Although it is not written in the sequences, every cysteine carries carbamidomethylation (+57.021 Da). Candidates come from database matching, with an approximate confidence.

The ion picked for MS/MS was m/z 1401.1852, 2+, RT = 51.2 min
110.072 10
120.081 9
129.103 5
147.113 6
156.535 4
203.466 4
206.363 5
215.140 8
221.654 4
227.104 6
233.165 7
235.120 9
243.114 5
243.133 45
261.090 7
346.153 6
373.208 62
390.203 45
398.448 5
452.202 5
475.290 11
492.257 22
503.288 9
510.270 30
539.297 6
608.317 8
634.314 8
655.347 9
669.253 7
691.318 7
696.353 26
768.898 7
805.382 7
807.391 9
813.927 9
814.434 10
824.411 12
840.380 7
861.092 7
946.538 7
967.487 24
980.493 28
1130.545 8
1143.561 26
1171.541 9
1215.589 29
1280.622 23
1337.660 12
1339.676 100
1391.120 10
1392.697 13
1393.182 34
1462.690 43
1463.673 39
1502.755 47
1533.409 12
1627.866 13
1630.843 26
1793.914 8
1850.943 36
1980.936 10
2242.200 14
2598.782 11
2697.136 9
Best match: IEFISTMEGYKYPVYGVQWHPEK, 99%
Modifications: none | Formula: C133H189N29O36S | Error: -0.4 ppm | Share of listed intensity explained: 63% | Stretches of unproven order: I1-E2, S5-E8, P13-V14, G16-V17, P21-E22
Marked peaks: y1+ (147.113); y3+ (373.208); y4+ (510.270); y5+ (696.353); y6+ (824.411); y8+ (980.493); y9+ (1143.561); y11+ (1339.676); y12+ (1502.755); y13+ (1630.843); y14+ (1793.914); y15+ (1850.943); b2+ (243.133); b3+ (390.203); b4+ (503.288); b10+ (1171.541); b12+ (1462.690); y1-H2O+ (129.103); y4-H2O+ (492.257); y6-NH3+ (807.391); a2+ (215.140); a4+ (475.290); precursor-NH3++ (1392.697); internal PE (227.104); internal HP (235.120); internal ME (261.090); imm. H (110.072); imm. F (120.081)

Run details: Taxonomy: Homo sapiens. The peptides result from digestion with trypsin. How were the ions fragmented? By HCD.